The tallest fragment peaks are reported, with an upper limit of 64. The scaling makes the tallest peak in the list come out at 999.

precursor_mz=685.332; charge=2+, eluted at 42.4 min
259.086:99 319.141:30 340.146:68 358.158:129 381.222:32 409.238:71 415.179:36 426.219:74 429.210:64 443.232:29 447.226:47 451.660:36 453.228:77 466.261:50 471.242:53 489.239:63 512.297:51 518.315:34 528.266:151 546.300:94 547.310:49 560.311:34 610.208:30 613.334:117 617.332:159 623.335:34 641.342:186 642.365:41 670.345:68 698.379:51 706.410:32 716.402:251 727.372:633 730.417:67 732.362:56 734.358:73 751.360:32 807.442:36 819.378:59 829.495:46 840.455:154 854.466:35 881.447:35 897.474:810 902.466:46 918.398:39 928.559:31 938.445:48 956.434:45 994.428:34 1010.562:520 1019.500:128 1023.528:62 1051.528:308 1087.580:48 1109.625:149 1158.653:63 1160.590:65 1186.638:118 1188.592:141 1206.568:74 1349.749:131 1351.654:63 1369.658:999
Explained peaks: y2 +HY at 319.141, y4 +GL at 489.239, b5 at 734.358, b7 +FG at 938.445, b8 +L at 1051.528, b9 +H at 1188.592, a8 at 1023.528, a9 at 1160.590, p at 1369.658
Putative peptide: REVWYFGLHY
Posterior probability: 0.90
Also possible: none close
Mods: none
Matched intensity: 24%
Backbone bonds with an ion: 5 of 9
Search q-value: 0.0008
Protein's organism: Homo sapiens

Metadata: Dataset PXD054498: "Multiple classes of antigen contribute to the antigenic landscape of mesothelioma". The sample under study is from Homo sapiens. Experimental condition: material: pleural effusion cells; clinical group: epithelioid malignant pleural mesothelioma; extract: HLA class I peptides (W6/32 immunoprecipitation). Sample preparation did not include digestion with a protease. MS/MS acquired on Bruker Daltonics timsTOF series.